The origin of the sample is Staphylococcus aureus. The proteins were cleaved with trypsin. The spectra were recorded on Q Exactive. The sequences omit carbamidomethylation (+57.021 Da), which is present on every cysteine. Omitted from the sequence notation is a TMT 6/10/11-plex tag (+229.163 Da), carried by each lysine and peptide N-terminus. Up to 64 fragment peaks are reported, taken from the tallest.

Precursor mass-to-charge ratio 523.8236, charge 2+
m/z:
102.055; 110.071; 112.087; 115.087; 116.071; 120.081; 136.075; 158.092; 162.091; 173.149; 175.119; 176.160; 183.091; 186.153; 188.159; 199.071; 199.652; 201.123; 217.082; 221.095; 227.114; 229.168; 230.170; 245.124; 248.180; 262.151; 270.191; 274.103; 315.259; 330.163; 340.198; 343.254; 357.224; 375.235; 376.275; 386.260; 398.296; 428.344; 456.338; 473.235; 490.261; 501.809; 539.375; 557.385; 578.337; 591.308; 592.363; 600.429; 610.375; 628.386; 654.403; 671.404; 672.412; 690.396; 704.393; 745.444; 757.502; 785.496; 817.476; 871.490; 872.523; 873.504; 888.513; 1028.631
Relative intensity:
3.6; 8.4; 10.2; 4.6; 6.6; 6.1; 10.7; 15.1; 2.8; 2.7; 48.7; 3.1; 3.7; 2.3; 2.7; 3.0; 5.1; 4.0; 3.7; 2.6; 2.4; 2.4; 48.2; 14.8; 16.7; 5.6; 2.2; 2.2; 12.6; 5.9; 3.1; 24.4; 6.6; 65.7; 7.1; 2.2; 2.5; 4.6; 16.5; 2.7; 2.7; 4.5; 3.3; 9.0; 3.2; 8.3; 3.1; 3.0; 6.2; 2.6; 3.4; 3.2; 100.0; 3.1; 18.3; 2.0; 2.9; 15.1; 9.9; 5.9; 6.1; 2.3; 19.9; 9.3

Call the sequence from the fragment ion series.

Precursor: m/z 523.8236; charge: 2+; neutral mass: 1045.633 Da.

Beginning at water plus a proton (19.018), read the y ions from the C-terminus:
y1 175.119: +156.101 = R
y2 262.151: +87.032 = S
y3 375.235: +113.084 = L/I
y4 490.261: +115.026 = D
y5 591.308: +101.047 = T
y6 704.393: +113.085 = L/I
Remainder from the last y ion to MH+: 342.25 = L/I with the terminal +229.16

b ladder, starting at 1.007 for a proton, read from the N-terminus:
b1 343.254: +342.247 = L/I with the terminal +229.16
b2 456.338: +113.084 = L/I
b3 557.385: +101.047 = T
b4 672.412: +115.027 = D
b5 785.496: +113.084 = L/I
b6 872.523: +87.027 = S
MH+ less water exceeds the last b ion by 156.11, corresponding to R

We match the spectrum to LITDLSR, calculated mass 1045.633 Da. Telling L from I takes more than these masses.

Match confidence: confident
Marked peaks: 175.119 -> y_1; 262.151 -> y_2; 375.235 -> y_3; 490.261 -> y_4; 591.308 -> y_5; 704.393 -> y_6; 343.254 -> b_1; 456.338 -> b_2; 557.385 -> b_3; 672.412 -> b_4; 785.496 -> b_5; 872.523 -> b_6; 158.092 -> y_1-NH3; 245.124 -> y_2-NH3; 357.224 -> y_3-H2O; 473.235 -> y_4-NH3; 539.375 -> b_3-H2O; 654.403 -> b_4-H2O; 315.259 -> a_1; 428.344 -> a_2; 757.502 -> a_5; 199.071 -> TD-H2O internal; 201.123 -> LS internal; 217.082 -> TD internal; 330.163 -> ITD internal; 112.087 -> imm R-NH3; 230.170 -> cleaved tag